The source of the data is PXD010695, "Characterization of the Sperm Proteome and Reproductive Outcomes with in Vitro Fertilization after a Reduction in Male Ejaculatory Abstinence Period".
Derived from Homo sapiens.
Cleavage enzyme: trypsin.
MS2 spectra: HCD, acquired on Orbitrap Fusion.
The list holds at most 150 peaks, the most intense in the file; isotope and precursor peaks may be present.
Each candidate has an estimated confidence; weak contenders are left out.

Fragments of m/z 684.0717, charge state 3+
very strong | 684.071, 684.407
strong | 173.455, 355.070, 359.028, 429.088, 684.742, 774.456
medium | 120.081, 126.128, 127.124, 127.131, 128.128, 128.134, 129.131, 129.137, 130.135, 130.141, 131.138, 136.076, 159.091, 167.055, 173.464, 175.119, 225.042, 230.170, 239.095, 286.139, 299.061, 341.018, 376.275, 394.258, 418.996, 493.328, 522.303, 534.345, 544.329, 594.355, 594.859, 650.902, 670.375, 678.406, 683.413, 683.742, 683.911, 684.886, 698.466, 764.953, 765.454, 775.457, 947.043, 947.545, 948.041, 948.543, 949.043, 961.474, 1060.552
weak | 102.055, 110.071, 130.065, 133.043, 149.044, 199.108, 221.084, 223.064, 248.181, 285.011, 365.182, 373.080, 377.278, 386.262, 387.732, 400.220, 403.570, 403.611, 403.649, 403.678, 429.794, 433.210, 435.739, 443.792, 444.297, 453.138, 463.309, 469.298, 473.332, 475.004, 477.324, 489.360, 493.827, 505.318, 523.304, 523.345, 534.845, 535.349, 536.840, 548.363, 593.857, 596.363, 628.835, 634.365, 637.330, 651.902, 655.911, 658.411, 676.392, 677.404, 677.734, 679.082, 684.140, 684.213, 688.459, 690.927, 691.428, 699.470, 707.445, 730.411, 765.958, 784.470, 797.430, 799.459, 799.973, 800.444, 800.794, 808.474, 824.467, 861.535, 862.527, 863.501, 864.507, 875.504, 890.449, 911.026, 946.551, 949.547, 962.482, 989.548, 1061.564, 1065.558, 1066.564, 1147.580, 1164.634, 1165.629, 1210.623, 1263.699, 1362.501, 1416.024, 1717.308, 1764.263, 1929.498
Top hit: (tmt)-AK(tmt)EVVSDLIDSFLR
ID confidence: 99%
Formula: C87[13C]8H158N20[15N]2O27; Calculated mass: 2049.1876 Da; Error: +2.8 ppm; Explained intensity: 45%; Backbone bonds with an ion: 11 of 13; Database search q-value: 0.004; Source protein: A-kinase anchor protein 3 (AKAP3, O75969); Species: Homo sapiens; Peptide ends: one end was not made by the enzyme; Residues the ladder does not order: K2-E3, F12-L13
Fragment matches:
- precursor(3+)+i, 684.41
- precursor(3+), 684.07
- precursor(3+)+2i, 684.74
- cleaved tag, 230.17
- F immonium, 120.08
- reporter, 128.13
- reporter, 127.13
- reporter, 130.14
- reporter, 128.13
- b10(2+), 764.95
- reporter, 126.13
- b10(2+)+i, 765.45
- b7(2+), 594.36
- reporter, 127.12
- reporter, 129.14
- y4, 522.30
- reporter, 129.13
- reporter, 130.14
- reporter, 131.14
- y1, 175.12
- b7(2+)+i, 594.86
- b3(2+), 394.26
- b8(2+), 650.90
- precursor-17(3+), 678.41
- b5(2+), 493.33
- y7, 863.50
- b11(2+), 808.47
- y9, 1065.56
- b4(2+), 443.79
- b10(2+)+2i, 765.96
- b4(2+)+i, 444.30
- y13(2+), 875.50
- b11-18(2+), 799.46
- y10, 1164.63
- y7+i, 864.51
- y11, 1263.70
- y4+i, 523.30
- E immonium, 102.06
- y5, 637.33
- y10+i, 1165.63
- b9(2+), 707.45
- b6(2+), 536.84
- y9+i, 1066.56
- b5(2+)+i, 493.83